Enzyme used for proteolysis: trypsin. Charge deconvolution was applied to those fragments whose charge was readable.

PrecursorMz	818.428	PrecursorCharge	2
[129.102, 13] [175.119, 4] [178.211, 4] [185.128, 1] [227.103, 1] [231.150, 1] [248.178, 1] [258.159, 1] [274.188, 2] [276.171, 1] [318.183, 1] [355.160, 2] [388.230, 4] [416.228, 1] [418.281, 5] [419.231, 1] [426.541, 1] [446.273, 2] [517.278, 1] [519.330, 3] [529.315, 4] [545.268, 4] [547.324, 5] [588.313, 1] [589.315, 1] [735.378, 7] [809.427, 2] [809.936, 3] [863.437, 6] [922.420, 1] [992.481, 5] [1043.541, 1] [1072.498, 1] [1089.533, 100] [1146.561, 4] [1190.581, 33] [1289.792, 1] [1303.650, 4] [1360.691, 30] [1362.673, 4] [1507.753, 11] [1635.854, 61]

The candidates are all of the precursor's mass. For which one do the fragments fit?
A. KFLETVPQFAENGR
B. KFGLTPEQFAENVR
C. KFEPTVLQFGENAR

(B)
The b and y ions that match come to 4 for A, 18 for B and 5 for C.

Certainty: very strong, 99%
Peak labels: 175.119 (y1), 227.103 (PE internal), 248.178 (a2), 258.159 (b2-H2O), 274.188 (y2), 276.171 (b2), 318.183 (FGL internal), 355.160 (PEQ internal), 388.230 (y3), 418.281 (a4), 419.231 (FGLT internal), 446.273 (b4), 517.278 (y4), 519.330 (a5), 529.315 (b5-H2O), 545.268 (y9++), 547.324 (b5), 588.313 (y5), 735.378 (y6), 809.427 (parent-H2O++), 809.936 (parent-H2O++ M+1), 863.437 (y7), 992.481 (y8), 1072.498 (y9-NH3), 1089.533 (y9), 1190.581 (y10), 1303.650 (y11), 1360.691 (y12), 1362.673 (b12), 1507.753 (y13), 1635.854 (parent)